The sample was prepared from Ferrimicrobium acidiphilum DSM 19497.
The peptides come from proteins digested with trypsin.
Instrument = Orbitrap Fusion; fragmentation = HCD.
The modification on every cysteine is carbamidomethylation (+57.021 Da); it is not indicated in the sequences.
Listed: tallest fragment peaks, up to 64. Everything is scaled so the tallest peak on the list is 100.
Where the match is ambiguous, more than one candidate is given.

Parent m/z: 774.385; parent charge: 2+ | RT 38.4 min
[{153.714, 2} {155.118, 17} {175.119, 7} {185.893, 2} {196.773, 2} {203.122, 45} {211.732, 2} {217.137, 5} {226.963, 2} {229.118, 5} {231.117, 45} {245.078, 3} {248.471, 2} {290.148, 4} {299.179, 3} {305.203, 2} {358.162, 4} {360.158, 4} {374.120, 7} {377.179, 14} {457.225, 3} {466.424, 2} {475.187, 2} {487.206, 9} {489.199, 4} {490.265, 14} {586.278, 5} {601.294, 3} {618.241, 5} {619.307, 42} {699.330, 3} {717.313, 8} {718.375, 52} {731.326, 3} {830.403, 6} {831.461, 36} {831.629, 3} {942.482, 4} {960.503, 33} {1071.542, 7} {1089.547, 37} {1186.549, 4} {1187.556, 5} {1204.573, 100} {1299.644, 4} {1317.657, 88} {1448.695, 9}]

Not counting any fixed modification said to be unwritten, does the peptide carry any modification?
No, none.

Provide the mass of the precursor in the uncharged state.
1546.755 Da, where the mass equals 2 times (m/z − 1.00728).

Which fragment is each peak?
175.12 → y1 +R
290.15 → y2 +D
377.18 → y3 +S
490.27 → y4 +L
619.31 → y5 +E
718.38 → y6 +V
831.46 → y7 +L
960.50 → y8 +E
1089.55 → y9 +E
1204.57 → y10 +D
1317.66 → y11 +I
1448.70 → y12 +M
231.12 → b2 +VM
717.31 → b6
830.40 → b7 +L
601.29 → y5-H2O
1071.54 → y9-H2O
1187.56 → y10-NH3
1299.64 → y11-H2O
203.12 → a2
229.12 → int ID
245.08 → int DE
358.16 → int IDE
360.16 → int MID
374.12 → int DEE
487.21 → int IDEE

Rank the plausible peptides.
1. VMIDEELVELSDR [firm, 99%]